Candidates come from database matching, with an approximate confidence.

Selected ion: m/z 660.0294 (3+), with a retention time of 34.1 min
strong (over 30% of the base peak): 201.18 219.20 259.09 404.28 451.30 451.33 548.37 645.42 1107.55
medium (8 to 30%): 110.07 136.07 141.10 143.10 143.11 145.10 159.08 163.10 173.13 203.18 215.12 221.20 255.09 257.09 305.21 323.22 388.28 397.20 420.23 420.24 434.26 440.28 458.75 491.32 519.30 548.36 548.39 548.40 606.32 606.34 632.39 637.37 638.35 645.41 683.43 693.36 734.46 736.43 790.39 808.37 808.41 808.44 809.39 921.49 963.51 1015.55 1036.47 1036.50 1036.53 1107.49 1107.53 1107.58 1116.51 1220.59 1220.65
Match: [+304.2054]-VSDSDLDALLPPK[+304.2054] (0.99)
Modifications: an iTRAQ 8-plex tag on the N-terminus and an iTRAQ 8-plex tag on K13; Calculated monoisotopic mass: 1977.1244 Da; Explained intensity: 32%; From protein: SUI1 domain-containing protein (Ahy_A08g040719, A0A445C052); Location: 33-45; Organism: Arachis hypogaea; Order not fixed by the main ion series: none
Marked peaks:
y3: 645.42
y1: 451.33
y2: 548.37
b8: 1107.55
b1: 404.28
b7: 1036.50
b5: 808.41
y3²⁺: 323.22
b4: 693.36
b2: 491.32
b3: 606.34
b5-H2O: 790.39
b9: 1220.65
b6: 921.49

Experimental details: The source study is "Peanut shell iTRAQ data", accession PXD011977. The sample was prepared from Arachis hypogaea. The sample: run type: fraction series; material: shell; extract: high-pH reversed-phase peptide fraction; itraq channels: mixed treatment conditions. Digest: trypsin. Source instrument: TripleTOF 5600.